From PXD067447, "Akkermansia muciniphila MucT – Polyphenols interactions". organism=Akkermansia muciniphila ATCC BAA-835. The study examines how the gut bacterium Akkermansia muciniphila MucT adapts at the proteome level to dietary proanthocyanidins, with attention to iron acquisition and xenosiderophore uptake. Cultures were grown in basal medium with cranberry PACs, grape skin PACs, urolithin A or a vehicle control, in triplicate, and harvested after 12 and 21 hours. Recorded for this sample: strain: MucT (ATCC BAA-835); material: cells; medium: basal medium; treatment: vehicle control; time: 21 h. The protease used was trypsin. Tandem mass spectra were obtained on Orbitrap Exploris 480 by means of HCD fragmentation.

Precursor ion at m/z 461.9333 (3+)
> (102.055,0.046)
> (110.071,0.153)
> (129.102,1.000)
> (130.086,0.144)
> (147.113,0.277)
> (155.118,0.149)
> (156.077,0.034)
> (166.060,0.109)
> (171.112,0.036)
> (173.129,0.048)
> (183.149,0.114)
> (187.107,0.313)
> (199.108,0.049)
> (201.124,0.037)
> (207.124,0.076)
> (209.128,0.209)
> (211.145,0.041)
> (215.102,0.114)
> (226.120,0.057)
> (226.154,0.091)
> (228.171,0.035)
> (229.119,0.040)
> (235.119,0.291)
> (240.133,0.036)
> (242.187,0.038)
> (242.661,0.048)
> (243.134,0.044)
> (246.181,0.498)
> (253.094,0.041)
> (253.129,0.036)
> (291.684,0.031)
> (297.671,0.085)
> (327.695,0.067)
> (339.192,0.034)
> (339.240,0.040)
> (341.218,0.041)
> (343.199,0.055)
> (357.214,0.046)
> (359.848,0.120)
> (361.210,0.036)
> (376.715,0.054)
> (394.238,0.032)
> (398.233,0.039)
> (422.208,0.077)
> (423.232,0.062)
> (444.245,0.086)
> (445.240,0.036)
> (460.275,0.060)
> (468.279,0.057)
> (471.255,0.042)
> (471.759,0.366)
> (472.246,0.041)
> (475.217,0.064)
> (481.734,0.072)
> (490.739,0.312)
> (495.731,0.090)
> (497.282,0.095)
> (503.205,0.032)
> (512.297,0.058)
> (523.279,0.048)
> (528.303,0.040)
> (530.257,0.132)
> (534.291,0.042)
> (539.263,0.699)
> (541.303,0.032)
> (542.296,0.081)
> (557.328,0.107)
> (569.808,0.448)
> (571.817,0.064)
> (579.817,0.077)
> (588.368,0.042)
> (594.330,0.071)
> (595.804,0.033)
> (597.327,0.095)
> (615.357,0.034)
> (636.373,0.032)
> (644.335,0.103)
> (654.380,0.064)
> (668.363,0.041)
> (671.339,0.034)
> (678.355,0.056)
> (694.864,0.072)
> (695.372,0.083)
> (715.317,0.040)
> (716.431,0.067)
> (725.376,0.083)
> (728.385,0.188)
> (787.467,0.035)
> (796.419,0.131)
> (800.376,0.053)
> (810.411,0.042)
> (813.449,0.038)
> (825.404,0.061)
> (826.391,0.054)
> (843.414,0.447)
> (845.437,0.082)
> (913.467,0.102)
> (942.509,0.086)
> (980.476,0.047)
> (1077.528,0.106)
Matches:
1) (+26.02)-AKLEEAGAKVDVK (confidence 0.85)
PTMs: an acetaldehyde adduct on the N-terminus
Error: +0.8 ppm
Share of listed intensity explained: 35%
Cleavages seen: 11 of 12
Species: Akkermansia muciniphila
Observed mass: 1382.778 Da
Residues whose order the peaks leave open: A1-K2
Ion assignments: 102.055 [Imm-E]; 129.102 [y1-H2O]; 130.086 [y1-NH3]; 147.113 [y1]; 209.128 [b2-NH3]; 226.154 [b2]; 228.171 [y2-H2O]; 246.181 [y2]; 339.240 [b3]; 343.199 [y3-H2O]; 361.210 [y3]; 394.238 [y8^2+]; 460.275 [y4]; 468.279 [b4]; 512.297 [b10^2+]; 523.279 [y10^2+]; 569.808 [b11^2+]; 579.817 [y11^2+]; 588.368 [y5]; 597.327 [b5]; 668.363 [b6]; 716.431 [y7]; 725.376 [b7]; 787.467 [y8]; 796.419 [b8]